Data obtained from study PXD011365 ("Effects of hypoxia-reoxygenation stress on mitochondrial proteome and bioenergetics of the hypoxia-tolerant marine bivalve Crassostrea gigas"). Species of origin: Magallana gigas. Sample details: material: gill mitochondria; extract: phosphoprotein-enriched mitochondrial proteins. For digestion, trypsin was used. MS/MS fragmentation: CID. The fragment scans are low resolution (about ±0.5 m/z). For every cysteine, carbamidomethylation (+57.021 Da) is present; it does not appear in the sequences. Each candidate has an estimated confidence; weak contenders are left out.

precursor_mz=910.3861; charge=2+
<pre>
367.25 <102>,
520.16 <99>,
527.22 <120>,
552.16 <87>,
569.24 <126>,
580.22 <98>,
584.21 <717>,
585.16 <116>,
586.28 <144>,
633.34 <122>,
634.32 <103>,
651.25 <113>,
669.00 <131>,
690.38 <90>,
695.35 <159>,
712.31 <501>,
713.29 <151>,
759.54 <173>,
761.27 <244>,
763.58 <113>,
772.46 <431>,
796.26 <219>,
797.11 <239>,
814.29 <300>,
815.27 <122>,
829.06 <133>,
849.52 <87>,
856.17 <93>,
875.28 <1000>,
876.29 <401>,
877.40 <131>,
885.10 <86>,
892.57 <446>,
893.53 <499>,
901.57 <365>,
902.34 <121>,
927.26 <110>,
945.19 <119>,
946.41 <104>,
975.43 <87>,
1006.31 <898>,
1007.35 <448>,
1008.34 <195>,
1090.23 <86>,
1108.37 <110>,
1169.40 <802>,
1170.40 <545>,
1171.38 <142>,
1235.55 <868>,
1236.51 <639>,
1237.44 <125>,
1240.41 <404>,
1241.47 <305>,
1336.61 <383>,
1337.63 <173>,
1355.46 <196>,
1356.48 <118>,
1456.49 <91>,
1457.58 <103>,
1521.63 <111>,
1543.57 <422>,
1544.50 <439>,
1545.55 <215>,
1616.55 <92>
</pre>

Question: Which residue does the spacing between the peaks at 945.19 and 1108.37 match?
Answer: The residue matching the gap of 163.18 is tyrosine (Y), residue mass 163.06.

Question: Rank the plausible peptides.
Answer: YISTDAYMYQGCYGK (confidence 99%)

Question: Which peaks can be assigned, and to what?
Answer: y3 367.25, y4 527.22, y5 584.21, y6 712.31, y7 875.28, y8 1006.31, y9 1169.40, y10 1240.41, y11 1355.46, y12 1456.49, y13 1543.57, y13++ 772.46, y14++ 829.06, b5 580.22, b6 651.25, b7 814.29, b8 945.19, b9 1108.37, b13 1616.55, b6-H2O 633.34, b7-H2O 796.26, b8-H2O 927.26, a5 552.16, precursor-H2O++ 901.57, y5 13C 585.16, y6 13C 713.29, b7 13C 815.27, y7 13C 876.29, y8 13C 1007.35, y9 13C 1170.40, y10 13C 1241.47, y11 13C 1356.48, y12 13C 1457.58, y13 13C 1544.50

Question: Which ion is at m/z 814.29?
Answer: m/z 814.29 is labelled b7, which refers to the first 7 residues (YISTDAY), charge 1+.

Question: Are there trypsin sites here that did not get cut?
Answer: None.

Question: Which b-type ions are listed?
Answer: b5, b6, b7, b8, b9 and b13.

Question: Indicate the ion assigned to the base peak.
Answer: You are looking at y7 at m/z 875.28, which corresponds to the last 7 residues (YQGCYGK), charge 1+.